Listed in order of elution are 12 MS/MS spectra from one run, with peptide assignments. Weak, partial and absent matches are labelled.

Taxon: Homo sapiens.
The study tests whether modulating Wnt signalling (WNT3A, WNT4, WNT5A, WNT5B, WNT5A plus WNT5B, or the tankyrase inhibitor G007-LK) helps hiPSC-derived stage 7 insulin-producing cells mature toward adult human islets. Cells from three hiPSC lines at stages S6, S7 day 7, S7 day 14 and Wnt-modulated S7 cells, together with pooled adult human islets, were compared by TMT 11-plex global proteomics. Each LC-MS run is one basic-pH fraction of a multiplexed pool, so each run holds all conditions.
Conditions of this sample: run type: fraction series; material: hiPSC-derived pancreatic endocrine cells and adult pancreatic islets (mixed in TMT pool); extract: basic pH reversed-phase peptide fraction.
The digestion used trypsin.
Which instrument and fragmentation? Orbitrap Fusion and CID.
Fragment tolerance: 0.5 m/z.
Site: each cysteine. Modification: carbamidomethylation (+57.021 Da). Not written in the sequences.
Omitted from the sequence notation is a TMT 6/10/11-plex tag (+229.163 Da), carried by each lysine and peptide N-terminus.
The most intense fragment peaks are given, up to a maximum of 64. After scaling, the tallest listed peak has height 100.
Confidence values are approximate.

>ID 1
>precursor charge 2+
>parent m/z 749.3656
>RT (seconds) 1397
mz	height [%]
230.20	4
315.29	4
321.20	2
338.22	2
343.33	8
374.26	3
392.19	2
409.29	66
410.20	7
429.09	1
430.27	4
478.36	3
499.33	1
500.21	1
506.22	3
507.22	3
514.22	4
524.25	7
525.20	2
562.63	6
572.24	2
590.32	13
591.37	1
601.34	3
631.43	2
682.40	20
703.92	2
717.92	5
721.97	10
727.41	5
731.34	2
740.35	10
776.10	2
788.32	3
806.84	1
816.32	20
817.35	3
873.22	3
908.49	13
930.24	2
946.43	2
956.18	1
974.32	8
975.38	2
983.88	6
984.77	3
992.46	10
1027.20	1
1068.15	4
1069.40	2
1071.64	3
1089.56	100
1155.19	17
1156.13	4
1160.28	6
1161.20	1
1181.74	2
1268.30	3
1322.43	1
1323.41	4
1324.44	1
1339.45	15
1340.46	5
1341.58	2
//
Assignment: ISCPEGTN[Deamidated]AYR
Chance of being right: 0.99
Precursor neutral mass: 1496.717 Da
Interpreted peaks: b8 at 1089.56, y3 at 409.29, y6 at 682.40, b5 at 816.32, y10 at 1155.19, y8 at 908.49, b3 at 590.32, parent-H2O++ at 740.35, b1 at 343.33, b7 at 974.32, y4 at 524.25, y3 isotope at 410.20, b10 at 1323.41, b2 at 430.27, a1 at 315.29, y10 isotope at 1156.13, y4-H2O at 506.22, b8-H2O at 1071.64, a5 at 788.32, b5 isotope at 817.35, a7 at 946.43, b3-H2O at 572.24, y2-NH3 at 321.20, y3-NH3 at 392.19, b7 isotope at 975.38, y2 at 338.22, y4 isotope at 525.20, b3 isotope at 591.37, b10 isotope at 1324.44

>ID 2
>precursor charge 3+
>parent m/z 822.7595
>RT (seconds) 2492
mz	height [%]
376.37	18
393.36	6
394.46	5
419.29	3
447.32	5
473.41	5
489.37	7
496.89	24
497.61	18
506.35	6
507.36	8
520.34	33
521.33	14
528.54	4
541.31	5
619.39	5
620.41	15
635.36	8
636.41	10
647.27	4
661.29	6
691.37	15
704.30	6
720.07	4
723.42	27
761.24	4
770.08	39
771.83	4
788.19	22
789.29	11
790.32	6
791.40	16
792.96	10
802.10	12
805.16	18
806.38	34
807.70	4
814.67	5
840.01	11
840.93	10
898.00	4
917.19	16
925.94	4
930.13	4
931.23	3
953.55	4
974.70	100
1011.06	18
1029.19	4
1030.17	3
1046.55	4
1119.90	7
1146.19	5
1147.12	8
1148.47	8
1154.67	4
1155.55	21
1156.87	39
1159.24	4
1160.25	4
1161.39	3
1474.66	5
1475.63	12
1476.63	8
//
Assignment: GCPEDAAVCAVDKN[Deamidated]GSK
Chance of being right: 0.95
Protein: Cation-independent mannose-6-phosphate receptor (IGF2R, P11717)
Precursor neutral mass: 2465.257 Da
Interpreted peaks: y3 at 520.34, y5++ at 496.89, b5 at 788.19, y1 at 376.37, y3 isotope at 521.33, b5 isotope at 789.29, y12++ at 840.01, y4 at 635.36, b8-H2O++ at 506.35, b2 at 447.32, b12 at 1474.66, a2 at 419.29

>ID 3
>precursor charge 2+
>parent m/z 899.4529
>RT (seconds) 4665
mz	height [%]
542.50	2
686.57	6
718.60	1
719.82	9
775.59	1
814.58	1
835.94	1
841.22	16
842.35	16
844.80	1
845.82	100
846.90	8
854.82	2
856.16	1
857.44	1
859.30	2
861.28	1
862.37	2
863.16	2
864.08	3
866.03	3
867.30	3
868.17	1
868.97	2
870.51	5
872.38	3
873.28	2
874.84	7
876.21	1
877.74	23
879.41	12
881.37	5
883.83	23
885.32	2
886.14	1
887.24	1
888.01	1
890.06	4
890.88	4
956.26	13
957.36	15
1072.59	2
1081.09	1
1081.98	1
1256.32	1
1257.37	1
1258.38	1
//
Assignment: unknown
Precursor neutral mass: 1796.891 Da

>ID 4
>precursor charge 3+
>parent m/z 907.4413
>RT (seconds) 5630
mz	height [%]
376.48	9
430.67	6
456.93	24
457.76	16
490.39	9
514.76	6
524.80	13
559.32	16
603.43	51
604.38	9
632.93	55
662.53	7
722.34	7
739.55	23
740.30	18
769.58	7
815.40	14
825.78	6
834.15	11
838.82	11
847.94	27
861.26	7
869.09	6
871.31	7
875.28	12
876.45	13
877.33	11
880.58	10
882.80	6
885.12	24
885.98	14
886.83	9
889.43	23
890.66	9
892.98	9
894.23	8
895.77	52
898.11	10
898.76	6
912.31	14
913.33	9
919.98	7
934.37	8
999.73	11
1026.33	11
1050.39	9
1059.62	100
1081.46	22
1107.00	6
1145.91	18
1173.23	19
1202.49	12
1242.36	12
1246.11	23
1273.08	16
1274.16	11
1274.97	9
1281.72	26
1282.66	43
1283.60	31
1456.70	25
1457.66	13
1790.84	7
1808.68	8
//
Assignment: SLEYCSTASIDSENPPDLNK + a sodium ion in place of a proton (+21.982 Da) (site open)
Chance of being right: 0.90
Protein: DNA-dependent protein kinase catalytic subunit (PRKDC, P78527)
Precursor neutral mass: 2719.302 Da
Interpreted peaks: b17++ at 1059.62, b14-H2O++ at 895.77, y3 at 603.43, b13++ at 847.94, y6++ at 456.93, y17++ at 1081.46, b19++ at 1173.23, b11++ at 740.30, y18++ at 1145.91, b3 at 559.32, y5 at 815.40, y6 at 912.31, y14++ at 876.45, y19++ at 1202.49, b13-H2O++ at 838.82, y16++ at 999.73, y7 at 1026.33, y6 isotope at 913.33, y1 at 376.48, y3 isotope at 604.38, b17-H2O++ at 1050.39, y2 at 490.39, b14 at 1808.68, b10-H2O++ at 662.53, b14-H2O at 1790.84, y15++ at 919.98, b4 at 722.34, b18-H2O++ at 1107.00, y13++ at 825.78

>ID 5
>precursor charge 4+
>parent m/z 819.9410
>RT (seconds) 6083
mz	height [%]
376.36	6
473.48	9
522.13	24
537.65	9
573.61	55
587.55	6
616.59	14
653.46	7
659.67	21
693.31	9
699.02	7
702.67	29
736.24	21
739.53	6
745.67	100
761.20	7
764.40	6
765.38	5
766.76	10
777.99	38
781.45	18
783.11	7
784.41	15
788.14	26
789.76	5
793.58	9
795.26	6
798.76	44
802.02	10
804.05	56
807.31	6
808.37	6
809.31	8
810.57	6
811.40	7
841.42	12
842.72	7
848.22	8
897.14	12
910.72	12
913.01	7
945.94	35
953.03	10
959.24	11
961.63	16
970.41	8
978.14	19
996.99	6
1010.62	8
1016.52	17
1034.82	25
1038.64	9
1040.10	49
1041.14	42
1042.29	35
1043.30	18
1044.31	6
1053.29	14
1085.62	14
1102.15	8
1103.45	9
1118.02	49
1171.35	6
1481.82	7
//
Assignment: DIEKETAKDEEEEPPSMTQLLR via the M+1 peak
Chance of being right: 0.99
Protein: Disintegrin and metalloproteinase domain-containing protein 9 (ADAM9, Q13443)
Precursor neutral mass: 3275.735 Da (M+1 peak)
Interpreted peaks: b13+++ at 745.67, b13++ at 1118.02, b14+++ at 777.99, b12+++ at 702.67, b21+++ at 1034.82, y9++ at 522.13, b11+++ at 659.67, y21+++ at 978.14, b12++ at 1053.29, y19+++ at 897.14, b19+++ at 959.24, b8++ at 802.02, b5++ at 537.65, y7 at 848.22, y17++ at 1102.15, b20+++ at 996.99

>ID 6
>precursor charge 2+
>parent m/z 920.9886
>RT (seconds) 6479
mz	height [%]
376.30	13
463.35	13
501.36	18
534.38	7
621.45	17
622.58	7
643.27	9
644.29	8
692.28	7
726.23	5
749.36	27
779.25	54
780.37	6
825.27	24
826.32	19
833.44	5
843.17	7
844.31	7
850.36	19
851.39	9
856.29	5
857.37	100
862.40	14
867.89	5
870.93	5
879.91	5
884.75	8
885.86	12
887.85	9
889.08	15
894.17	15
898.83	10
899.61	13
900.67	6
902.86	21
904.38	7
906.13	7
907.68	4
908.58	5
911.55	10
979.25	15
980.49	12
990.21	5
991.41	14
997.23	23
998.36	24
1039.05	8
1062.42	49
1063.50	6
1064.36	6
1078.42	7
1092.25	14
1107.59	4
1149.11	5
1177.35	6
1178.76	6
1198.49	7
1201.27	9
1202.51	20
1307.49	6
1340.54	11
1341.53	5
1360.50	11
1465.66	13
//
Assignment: GVDYN[Deamidated]AEIPFEK
Chance of being right: 0.99
Protein: Cell division cycle 5-like protein (CDC5L, Q99459)
Precursor neutral mass: 1839.963 Da
Interpreted peaks: b5 at 779.25, y7 at 1062.42, y4 at 749.36, b6 at 850.36, b3 at 501.36, b7 at 979.25, y5 at 862.40, b8 at 1092.25, y6 at 991.41, b11 at 1465.66, y1 at 376.30, y9 at 1340.54, b6 isotope at 851.39, y5-H2O at 844.31, y7 isotope at 1063.50, y8 at 1177.35, b5 isotope at 780.37, b6-NH3 at 833.44, y9 isotope at 1341.53

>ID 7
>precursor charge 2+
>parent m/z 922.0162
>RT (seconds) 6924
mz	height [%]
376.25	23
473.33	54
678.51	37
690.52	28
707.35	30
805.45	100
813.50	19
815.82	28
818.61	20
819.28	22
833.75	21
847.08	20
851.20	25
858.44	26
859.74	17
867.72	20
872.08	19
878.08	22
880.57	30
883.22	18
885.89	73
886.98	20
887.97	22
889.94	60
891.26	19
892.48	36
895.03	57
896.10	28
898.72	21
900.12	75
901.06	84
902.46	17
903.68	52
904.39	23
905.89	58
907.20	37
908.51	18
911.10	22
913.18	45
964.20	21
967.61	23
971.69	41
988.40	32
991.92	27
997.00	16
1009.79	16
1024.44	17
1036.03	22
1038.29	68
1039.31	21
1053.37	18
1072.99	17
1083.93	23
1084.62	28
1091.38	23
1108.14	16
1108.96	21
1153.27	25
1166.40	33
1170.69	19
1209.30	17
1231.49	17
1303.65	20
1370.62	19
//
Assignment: no reliable match
Precursor neutral mass: 1842.018 Da

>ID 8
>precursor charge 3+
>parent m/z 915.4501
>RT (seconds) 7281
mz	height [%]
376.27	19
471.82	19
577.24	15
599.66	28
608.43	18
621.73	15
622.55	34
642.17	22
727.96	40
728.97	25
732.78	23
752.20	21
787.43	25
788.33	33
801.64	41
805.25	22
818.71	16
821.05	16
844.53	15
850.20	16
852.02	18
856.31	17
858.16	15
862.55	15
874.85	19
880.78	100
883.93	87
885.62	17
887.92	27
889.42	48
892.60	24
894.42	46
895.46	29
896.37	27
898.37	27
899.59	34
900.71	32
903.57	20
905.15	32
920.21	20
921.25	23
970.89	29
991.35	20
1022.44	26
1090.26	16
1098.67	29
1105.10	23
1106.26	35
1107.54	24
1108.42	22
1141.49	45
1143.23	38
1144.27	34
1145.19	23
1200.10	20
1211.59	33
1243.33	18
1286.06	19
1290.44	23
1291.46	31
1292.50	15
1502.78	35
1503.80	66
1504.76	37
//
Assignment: NVAQYN[Deamidated]ANHPDFPMQIEQLER
Chance of being right: 0.85
Next best: NVAQYNAN[Deamidated]HPDFPMQIEQLER (0.10)
These differ only in where the modification sits.
Protein: Cytoplasmic dynein 1 heavy chain 1 (DYNC1H1, Q14204)
Precursor neutral mass: 2743.328 Da
Interpreted peaks under the best match: b12++ at 801.64, b11++ at 727.96, y12 at 1502.78, y7-NH3 at 898.37, y6 at 787.43, b5 at 805.25, y12++ at 752.20, b7 at 991.35, b20++ at 1286.06, b13++ at 850.20, b9++ at 621.73

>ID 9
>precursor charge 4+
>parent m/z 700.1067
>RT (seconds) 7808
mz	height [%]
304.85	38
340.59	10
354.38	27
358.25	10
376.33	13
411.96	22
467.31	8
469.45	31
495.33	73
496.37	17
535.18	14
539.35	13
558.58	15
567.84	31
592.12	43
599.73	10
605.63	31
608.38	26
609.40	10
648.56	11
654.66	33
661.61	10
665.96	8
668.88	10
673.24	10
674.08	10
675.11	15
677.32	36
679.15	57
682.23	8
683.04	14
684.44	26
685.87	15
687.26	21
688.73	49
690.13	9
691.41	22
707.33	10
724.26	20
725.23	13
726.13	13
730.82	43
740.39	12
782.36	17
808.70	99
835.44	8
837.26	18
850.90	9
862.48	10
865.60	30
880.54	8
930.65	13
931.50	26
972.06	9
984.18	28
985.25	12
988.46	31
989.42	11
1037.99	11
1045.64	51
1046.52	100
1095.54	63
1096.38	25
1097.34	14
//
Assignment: QHIVN[Deamidated]DMNPGNLHLFINAYNSR
Chance of being right: 0.85
Protein: Protein NDRG1 (NDRG1, Q92597)
Precursor neutral mass: 2796.398 Da
Interpreted peaks: y14++ at 808.70, b2 at 495.33, y19++ at 1095.54, b8++ at 592.12, b3++ at 304.85, b15+++ at 654.66, b13+++ at 567.84, b6++ at 469.45, b14+++ at 605.63, y17++ at 988.46, y15++ at 865.60, b4++ at 354.38, b3 at 608.38, b5++ at 411.96, y6 at 724.26, y7 at 837.26, b12++ at 782.36, b2 isotope at 496.37, y4 at 539.35, y3 at 376.33, b11++ at 726.13, b1 at 358.25, b4 or y6-NH3 at 707.33, b3 isotope at 609.40, b10++ at 668.88, b13++ at 850.90, a2 at 467.31

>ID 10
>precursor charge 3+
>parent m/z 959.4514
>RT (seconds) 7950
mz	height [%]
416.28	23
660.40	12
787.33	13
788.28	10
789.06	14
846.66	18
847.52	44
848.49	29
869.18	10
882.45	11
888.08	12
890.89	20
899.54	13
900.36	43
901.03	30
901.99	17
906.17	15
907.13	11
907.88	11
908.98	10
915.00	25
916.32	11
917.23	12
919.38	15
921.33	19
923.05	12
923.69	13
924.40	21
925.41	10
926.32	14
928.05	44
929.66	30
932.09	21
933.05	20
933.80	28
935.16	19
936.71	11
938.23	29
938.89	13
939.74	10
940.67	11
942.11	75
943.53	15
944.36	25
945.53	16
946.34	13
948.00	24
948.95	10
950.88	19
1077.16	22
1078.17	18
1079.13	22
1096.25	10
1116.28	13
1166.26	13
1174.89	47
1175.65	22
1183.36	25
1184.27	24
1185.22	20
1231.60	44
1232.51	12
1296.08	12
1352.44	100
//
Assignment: WTCTSSGSSPQYNICEQMIQIR via the M+1 peak
Chance of being right: 0.45
Next best: WTCTSSGSSPQYN[Deamidated]ICEQMIQIR (0.15); WTCTSSGSSPQ[Deamidated]YNICEQMIQIR (0.10)
Precursor neutral mass: 2875.332 Da (M+1 peak)
Interpreted peaks under the best match: b14++ at 900.36, y15++ at 933.80, b9 at 1183.36, y3 or b1 at 416.28, y14++ or b14-H2O++ at 890.89, y5 at 660.40, b8 at 1096.25

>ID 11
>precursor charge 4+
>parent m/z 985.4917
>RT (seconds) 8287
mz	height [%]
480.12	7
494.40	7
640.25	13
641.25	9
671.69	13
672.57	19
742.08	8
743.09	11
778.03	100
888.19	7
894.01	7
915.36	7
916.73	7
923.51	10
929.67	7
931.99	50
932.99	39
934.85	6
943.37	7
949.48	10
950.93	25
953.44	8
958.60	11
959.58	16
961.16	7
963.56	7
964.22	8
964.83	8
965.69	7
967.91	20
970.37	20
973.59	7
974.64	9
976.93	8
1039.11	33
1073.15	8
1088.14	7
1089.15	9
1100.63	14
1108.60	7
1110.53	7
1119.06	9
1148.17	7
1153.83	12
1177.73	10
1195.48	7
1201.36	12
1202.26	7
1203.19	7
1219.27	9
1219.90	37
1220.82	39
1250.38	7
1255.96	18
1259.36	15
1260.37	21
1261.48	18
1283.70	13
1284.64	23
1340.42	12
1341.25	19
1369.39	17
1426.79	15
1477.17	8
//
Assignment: TTELTALLNRPN[Deamidated]PPDVNCSDQLGNTPLHCAAYR
Chance of being right: 0.55
Next best: TTELTALLN[Deamidated]RPNPPDVNCSDQLGNTPLHCAAYR (0.35)
These differ only in where the modification sits.
Protein: Oxysterol-binding protein-related protein 1 (OSBPL1A, Q9BXW6)
Precursor neutral mass: 3937.938 Da
Interpreted peaks under the best match: b12++ at 778.03, y16++ at 931.99, b20++ at 1219.90, b17++ at 1039.11, y8-NH3 at 970.37, b32+++ at 1255.96, b23++ at 1369.39, b7 at 959.58, y11 at 1259.36, b28+++ at 1100.63, y5 at 640.25, b19-H2O++ or b29+++ at 1153.83, b31+++ at 1201.36, b30+++ at 1177.73, b18++ at 1119.06, b25++ at 1477.17, y4 at 480.12, y8++ at 494.40

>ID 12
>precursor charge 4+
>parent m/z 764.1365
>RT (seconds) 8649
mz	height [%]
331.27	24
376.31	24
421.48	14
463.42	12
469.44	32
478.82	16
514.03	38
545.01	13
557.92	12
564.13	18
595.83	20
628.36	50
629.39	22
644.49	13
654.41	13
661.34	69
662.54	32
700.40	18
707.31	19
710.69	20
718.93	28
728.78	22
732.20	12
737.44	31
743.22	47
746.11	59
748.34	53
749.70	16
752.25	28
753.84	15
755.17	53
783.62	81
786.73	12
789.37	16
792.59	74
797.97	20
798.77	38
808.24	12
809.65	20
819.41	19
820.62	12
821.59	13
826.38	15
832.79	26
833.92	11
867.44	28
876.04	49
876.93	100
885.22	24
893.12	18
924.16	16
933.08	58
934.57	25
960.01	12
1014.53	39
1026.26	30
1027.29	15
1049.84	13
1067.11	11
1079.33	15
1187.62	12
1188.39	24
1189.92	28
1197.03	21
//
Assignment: DLGLPTEAYISVEEVHDDGTPTSK plus a sodium ion in place of a proton (+21.982 Da), site not determined
Chance of being right: 0.90
Protein: 26S proteasome non-ATPase regulatory subunit 7 (PSMD7, P51665)
Precursor neutral mass: 3052.517 Da
Interpreted peaks: y12++ at 783.62, y4 at 661.34, y15++ at 933.08, b4 at 628.36, b14-H2O++ or y14++ at 876.04, y16++ at 1014.53, y4 isotope at 662.54, y11++ at 718.93, y13++ at 832.79, y7 or b15++ at 934.57, y4++ at 331.27, y1 at 376.31, b14++ at 885.22, b4 isotope at 629.39, b20++ at 1197.03, b13++ or y20+++ at 809.65, y6 at 819.41, b5-H2O at 707.31, y3 at 564.13, b6 at 826.38, y2 at 463.42